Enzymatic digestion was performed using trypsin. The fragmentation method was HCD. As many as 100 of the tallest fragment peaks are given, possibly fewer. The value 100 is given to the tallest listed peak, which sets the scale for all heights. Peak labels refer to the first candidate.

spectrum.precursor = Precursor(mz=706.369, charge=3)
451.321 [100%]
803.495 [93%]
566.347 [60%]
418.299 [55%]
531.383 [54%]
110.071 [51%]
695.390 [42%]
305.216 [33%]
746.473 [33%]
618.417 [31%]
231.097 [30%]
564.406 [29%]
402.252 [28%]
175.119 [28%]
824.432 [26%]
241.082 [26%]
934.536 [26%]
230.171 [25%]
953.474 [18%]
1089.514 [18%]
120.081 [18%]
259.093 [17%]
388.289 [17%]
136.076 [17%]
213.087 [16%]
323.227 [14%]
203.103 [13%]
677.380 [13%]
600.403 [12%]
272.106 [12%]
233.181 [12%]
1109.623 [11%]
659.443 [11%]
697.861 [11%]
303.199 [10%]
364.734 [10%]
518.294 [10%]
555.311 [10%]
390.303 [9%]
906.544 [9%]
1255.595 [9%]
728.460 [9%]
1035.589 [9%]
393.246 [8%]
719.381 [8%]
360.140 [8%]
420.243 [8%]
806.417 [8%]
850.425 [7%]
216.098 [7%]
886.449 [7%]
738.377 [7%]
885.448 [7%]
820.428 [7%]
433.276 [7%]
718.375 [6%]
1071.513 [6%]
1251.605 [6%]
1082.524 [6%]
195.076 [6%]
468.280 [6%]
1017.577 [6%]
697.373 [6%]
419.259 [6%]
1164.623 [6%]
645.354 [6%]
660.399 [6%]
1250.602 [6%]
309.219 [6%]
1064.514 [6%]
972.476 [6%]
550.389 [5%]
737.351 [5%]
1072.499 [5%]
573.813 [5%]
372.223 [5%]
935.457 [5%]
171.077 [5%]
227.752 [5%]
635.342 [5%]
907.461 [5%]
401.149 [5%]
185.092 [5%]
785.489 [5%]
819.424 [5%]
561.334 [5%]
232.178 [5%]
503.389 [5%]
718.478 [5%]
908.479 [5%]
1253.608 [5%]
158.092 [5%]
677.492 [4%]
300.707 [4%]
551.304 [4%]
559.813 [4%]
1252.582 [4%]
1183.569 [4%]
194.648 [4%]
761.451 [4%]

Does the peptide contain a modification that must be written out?
Yes; a TMTpro tag on the N-terminus and a TMTpro tag on K13.

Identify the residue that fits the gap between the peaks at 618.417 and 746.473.
The observed gap, 128.056, agrees with the residue mass of glutamine (Q), 128.059.

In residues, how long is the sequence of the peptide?
The peptide is 13 residues long.

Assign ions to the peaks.
y1 +K(+304.21) at 451.321; y2 +D at 566.347; y3 +E at 695.390; y4 +E at 824.432; y5 +E at 953.474; y6 +E at 1082.524; y7 +T at 1183.569; b1 +(+304.21)-L at 418.299; b2 +L at 531.383; b3 +S at 618.417; b4 +Q at 746.473; b5 +G at 803.495; b6 +M at 934.536; b7 +T at 1035.589; b8 +E at 1164.623; y3-H2O at 677.380; y4-H2O at 806.417; y5-H2O at 935.457; y6-H2O at 1064.514; b3-H2O at 600.403; b4-H2O at 728.460; b5-H2O at 785.489; b7-H2O at 1017.577; a1 at 390.303; a2 at 503.389; a4 at 718.478; a6 at 906.544; internal TE-CO at 203.103; internal TE-H2O at 213.087; internal SQ at 216.098; internal TE at 231.097; internal EE-H2O at 241.082; internal EE at 259.093; internal TEE at 360.140; intact tag at 305.216

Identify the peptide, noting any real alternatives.
(+304.21)-LLSQGMTEEEEDK(+304.21), probability 99%

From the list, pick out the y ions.
y1, y2, y3, y4, y5, y6 and y7.

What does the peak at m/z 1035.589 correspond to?
The peak at m/z 1035.589 is assigned to b7, which represents the first 7 residues (LLSQGMT), charge 1+.

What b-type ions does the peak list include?
b1, b2, b3, b4, b5, b6, b7 and b8.

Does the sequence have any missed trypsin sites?
Missed sites: 0.